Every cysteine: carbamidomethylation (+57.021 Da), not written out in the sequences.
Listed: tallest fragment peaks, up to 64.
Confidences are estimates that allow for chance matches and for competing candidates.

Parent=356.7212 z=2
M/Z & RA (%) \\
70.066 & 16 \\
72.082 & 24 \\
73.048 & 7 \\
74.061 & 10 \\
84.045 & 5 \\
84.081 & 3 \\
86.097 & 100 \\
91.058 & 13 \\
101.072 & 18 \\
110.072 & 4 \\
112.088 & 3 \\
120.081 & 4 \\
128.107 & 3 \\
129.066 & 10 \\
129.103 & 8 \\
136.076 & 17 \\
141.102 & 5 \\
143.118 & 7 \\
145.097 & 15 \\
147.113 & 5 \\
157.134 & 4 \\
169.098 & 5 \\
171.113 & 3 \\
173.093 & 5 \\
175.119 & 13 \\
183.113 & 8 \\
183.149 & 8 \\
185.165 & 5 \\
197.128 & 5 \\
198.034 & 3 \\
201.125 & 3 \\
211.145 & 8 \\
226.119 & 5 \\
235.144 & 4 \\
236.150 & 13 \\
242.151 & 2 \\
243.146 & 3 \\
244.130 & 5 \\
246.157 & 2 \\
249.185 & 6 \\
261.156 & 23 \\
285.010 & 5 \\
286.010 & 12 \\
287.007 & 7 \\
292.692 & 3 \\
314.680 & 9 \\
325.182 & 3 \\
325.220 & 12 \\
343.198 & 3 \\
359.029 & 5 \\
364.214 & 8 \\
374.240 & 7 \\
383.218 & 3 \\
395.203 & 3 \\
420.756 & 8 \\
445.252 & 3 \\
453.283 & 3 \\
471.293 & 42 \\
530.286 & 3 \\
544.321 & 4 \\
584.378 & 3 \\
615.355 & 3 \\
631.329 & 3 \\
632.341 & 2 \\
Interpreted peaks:
147.11 → y1
261.16 → y2
374.24 → y3
471.29 → y4
236.15 → y4++
584.38 → y5
292.69 → y5++
129.07 → b2
242.15 → b3
129.10 → y1-H2O
243.15 → y2-H2O
244.13 → y2-NH3
453.28 → y4-H2O
101.07 → a2
183.15 → internal-LP-CO
211.15 → internal-LP
70.07 → P immonium
84.08 → K-NH3 immonium
86.10 → L/I immonium
Peptide: GALPLNK
Confidence: secure
Modifications: none | Calculated monoisotopic mass: 711.4279 Da | Bond coverage: 5 of 6 | From protein: MarR-family transcriptional regulator (FRAAL5864, Q0RDH3) | Protein positions: 74-80 | Stretches of unproven order: G1-A2

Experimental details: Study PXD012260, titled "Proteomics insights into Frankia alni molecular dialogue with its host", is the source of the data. Origin (species): Frankia alni ACN14a. The protease here was trypsin. Instrument used: Q Exactive.